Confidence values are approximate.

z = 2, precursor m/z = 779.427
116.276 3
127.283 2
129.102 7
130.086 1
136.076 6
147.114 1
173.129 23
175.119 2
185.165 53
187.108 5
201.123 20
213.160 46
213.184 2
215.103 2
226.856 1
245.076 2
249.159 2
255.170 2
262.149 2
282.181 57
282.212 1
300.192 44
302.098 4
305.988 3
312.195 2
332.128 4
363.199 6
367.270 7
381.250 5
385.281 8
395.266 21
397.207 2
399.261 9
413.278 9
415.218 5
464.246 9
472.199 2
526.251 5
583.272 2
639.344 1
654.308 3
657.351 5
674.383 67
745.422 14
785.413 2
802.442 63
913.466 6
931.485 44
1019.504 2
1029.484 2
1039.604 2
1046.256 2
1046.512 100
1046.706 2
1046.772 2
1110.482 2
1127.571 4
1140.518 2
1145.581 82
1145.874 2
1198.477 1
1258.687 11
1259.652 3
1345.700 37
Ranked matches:
#1 IVSIVDEGAPITTSR [high]
Molecular formula: C67H116N18O24; Calculated mass: 1556.8410 Da; Explained intensity: 89%; Bond coverage: 12 of 14; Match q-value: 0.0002; From protein: 4-hydroxybutyrate CoA transferase (cat2, Q185L2); Residues: 370-384; Precursor neutral mass: 1556.839 Da
Explained peaks: 173.129 (int(SI-CO)) | 175.119 (y1) | 185.165 (a2) | 187.108 (int(VS)) | 201.123 (int(SI)) | 213.160 (b2) | 215.103 (int(VD)) | 245.076 (int(DE)) | 262.149 (y2) | 282.181 (b3-H2O) | 300.192 (b3) | 302.098 (int(DEG)) | 363.199 (y3) | 385.281 (a4) | 395.266 (b4-H2O) | 399.261 (int(VSIV)) | 413.278 (b4) | 415.218 (int(SIVD)) | 464.246 (y4) | 657.351 (y6-NH3) | 674.383 (y6) | 745.422 (y7) | 785.413 (y8-NH3) | 802.442 (y8) | 913.466 (y9-H2O) | 931.485 (y9) | 1029.484 (y10-NH3) | 1046.512 (y10) | 1127.571 (y11-H2O) | 1145.581 (y11) | 1345.700 (y13)

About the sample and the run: The sample analysed here came from Clostridioides difficile 630. Sample details: strain: 630; material: spores; extract: total spore proteins, urea 8 M. enzyme=trypsin. Which instrument and fragmentation? Q Exactive HF and HCD.